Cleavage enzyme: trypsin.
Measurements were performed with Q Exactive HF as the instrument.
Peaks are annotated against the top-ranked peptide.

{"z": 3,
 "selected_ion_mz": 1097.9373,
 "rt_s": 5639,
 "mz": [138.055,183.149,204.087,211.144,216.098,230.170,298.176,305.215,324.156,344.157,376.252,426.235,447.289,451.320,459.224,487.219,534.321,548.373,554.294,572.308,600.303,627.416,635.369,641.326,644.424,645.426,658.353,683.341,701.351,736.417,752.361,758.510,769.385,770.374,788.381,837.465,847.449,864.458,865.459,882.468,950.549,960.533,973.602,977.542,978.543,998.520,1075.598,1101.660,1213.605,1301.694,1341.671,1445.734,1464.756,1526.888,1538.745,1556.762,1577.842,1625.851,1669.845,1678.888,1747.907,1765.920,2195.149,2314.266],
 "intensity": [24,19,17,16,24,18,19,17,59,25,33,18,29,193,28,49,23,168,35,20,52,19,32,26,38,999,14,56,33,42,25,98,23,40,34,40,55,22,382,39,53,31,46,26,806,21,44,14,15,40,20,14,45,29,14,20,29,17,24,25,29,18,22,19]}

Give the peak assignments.
451.320 y1 +K(tmtpro) | 548.373 y2 +P | 645.426 y3 +P | 758.510 y4 +L | 973.602 y6 +SQ | 1101.660 y7 +Q | 1526.888 y11 | 2314.266 y18 | 376.252 b1 +(tmtpro)-A | 447.289 b2 +A | 534.321 b3 +S | 635.369 b4 +T | 736.417 b5 +T | 865.459 b6 +E | 978.543 b7 +L | 1075.598 b8 +P | 1301.694 b10 +PE | 1464.756 b11 +Y | 1577.842 b12 +L | 1678.888 b13 +T | 1765.920 b14 +S | 627.416 y3-H2O | 847.449 b6-H2O | 960.533 b7-H2O | 1747.907 b14-H2O | 837.465 a6 | 950.549 a7 | 183.149 LP-CO internal | 211.144 LP internal | 216.098 SQ internal | 298.176 SPL internal | 324.156 PPE internal | 344.157 SQQ internal | 426.235 PLSQ internal | 487.219 PPEY internal | 554.294 PLSQQ internal | 600.303 PPEYL internal | 641.326 PLSQQS internal | 701.351 PPEYLT internal | 305.215 intact tag

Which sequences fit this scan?
(tmtpro)-AASTTELPPEYLTSPLSQQSQLPPK(tmtpro) (confidence 99%)

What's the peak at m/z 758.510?
You are looking at y4 at m/z 758.510, which corresponds to the last 4 residues (LPPK), charge 1+.

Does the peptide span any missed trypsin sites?
No missed cleavages.

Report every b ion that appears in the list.
b1, b2, b3, b4, b5, b6, b7, b8, b10, b11, b12, b13 and b14.